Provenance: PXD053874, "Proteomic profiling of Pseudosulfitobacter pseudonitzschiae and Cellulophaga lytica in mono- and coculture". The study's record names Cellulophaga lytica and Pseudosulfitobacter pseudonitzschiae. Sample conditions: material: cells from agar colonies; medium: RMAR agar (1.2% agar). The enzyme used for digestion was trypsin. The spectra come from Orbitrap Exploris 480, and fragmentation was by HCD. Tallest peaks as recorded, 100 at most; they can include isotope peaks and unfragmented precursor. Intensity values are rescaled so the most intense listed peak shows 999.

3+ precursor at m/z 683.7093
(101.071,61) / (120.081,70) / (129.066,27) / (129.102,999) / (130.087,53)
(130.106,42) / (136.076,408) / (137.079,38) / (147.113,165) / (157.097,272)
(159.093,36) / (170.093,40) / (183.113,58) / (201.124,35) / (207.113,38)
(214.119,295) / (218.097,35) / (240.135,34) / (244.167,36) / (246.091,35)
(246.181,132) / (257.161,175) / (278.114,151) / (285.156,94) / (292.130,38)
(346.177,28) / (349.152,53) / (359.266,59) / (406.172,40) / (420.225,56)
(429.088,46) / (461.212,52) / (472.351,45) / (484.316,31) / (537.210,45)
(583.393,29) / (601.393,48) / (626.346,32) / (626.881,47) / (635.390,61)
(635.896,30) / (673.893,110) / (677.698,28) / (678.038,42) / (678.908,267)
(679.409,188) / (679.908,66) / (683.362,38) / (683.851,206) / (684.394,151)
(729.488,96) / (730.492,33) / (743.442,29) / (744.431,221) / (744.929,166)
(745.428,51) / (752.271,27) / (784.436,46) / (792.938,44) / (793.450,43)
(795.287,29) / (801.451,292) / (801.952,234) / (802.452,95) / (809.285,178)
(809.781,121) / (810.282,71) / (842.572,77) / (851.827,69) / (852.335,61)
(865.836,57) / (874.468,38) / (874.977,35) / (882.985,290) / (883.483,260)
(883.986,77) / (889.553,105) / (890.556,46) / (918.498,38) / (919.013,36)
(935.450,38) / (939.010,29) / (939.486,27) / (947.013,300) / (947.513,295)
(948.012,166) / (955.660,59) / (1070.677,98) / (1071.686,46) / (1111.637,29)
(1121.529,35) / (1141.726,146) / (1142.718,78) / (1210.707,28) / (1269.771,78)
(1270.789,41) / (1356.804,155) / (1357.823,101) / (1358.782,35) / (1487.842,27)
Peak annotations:
147.11 → y1
246.18 → y2
359.27 → y3
472.35 → y4
601.39 → y5
729.49 → y6
842.57 → y7
955.66 → y8
1070.68 → y9
1141.73 → y10
1269.77 → y11
635.39 → y11^2
1356.80 → y12
678.91 → y12^2
1487.84 → y13
744.43 → y13^2
801.45 → y14^2
882.99 → y15^2
918.50 → y16^2
947.01 → y17^2
157.10 → b2
214.12 → b3
285.16 → b4
130.09 → y1-17
626.88 → y11-17^2
792.94 → y14-17^2
874.47 → y15-17^2
129.10 → a2
257.16 → a4
677.70 → precursor-18^3
678.04 → precursor-17^3
129.07 → GA internal
218.10 → NM-28 internal
246.09 → NM internal
278.11 → YN internal
292.13 → GAY internal
349.15 → AYN internal
406.17 → GAYN internal
484.32 → LLKE internal
101.07 → Imm-Q
136.08 → Imm-Y
130.11 → a2 isotope
137.08 → Imm-Y isotope
635.90 → y11^2 isotope
679.41 → y12^2 isotope
679.91 → y12^2 2nd isotope
730.49 → y6 isotope
744.93 → y13^2 isotope
745.43 → y13^2 2nd isotope
801.95 → y14^2 isotope
802.45 → y14^2 2nd isotope
874.98 → y15-17^2 isotope
883.48 → y15^2 isotope
883.99 → y15^2 2nd isotope
947.51 → y17^2 isotope
948.01 → y17^2 2nd isotope
1071.69 → y9 isotope
Peptide: GVGAYNMSQADLLKELLVK
Estimated probability: 0.99
Alternative assignments: none
Modifications: none
Molecular formula: C91H153N23O28S
Calculated mass: 2048.0976 Da
Intensity explained: 75%
Cleavages seen: 17 of 18
Species: Cellulophaga lytica
Order taken from the database: G1-V2